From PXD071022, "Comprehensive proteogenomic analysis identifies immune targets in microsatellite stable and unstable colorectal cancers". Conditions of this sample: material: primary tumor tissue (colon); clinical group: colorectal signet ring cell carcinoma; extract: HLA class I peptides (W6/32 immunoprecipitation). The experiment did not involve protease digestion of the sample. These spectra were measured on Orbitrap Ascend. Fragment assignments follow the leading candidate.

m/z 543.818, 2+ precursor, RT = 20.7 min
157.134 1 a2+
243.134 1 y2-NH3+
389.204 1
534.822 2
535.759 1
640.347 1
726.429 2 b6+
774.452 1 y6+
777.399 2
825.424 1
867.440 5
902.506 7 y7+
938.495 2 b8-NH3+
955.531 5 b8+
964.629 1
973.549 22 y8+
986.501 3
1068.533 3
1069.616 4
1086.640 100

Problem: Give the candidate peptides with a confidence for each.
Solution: IAQERKTQL [firm]

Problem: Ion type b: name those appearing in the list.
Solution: b6 and b8.